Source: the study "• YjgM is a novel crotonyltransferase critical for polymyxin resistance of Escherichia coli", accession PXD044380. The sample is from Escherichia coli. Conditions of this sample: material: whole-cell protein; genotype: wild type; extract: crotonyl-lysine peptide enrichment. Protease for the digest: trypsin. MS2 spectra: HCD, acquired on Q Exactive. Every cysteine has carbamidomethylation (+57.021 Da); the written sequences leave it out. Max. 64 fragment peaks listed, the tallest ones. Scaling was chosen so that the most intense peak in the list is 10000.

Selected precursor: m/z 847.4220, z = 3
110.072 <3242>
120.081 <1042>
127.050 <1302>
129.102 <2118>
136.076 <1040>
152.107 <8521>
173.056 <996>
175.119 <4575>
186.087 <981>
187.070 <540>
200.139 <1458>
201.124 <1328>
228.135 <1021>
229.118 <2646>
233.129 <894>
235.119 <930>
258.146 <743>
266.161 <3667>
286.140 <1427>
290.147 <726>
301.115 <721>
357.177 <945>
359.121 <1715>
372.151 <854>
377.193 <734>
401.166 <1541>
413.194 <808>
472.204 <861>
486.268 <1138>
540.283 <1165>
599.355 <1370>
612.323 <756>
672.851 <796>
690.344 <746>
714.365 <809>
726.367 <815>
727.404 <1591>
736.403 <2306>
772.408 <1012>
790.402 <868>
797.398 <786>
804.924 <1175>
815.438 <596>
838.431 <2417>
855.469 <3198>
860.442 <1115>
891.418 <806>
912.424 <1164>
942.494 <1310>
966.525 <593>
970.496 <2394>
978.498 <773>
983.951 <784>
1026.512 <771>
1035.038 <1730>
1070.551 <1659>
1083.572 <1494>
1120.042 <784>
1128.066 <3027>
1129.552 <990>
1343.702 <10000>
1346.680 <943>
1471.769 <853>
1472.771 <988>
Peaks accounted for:
y1 175.119
y2 290.147
y3 486.268
y4 599.355
y5 727.404
y6 855.469
y7 970.496
y8 1083.572
y10 1343.702
y11^2 736.403
y12^2 804.924
y14^2 942.494
y16^2 1035.038
y17^2 1070.551
y18^2 1128.066
b2 173.056
b3 286.140
b4 401.166
b5 472.204
y13-17^2 860.442
y16-17^2 1026.512
a3 258.146
int(AN) 186.087
int(DA) 187.070
int(DI-28) 201.124
int(DI) 229.118
int(HK) 266.161
int(DAN) 301.115
int(LDQ) 357.177
int(DQQ) 372.151
int(FQH) 413.194
imm(H) 110.072
imm(F) 120.081
imm(Y) 136.076
ID: GDIDANAFQHKPYLDQQLK(cr)DR 99%
Mods: crotonylation on K19 | Formula: C112H170N32O36 | Theoretical neutral mass: 2539.2456 Da | Mass error: -0.5 ppm | Backbone bonds with an ion: 16 of 20 | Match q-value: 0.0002 | Observed mass: 2539.244 Da | Order not fixed by the main ion series: G1-D2, N6-A7, F8-Q9, P12-Y13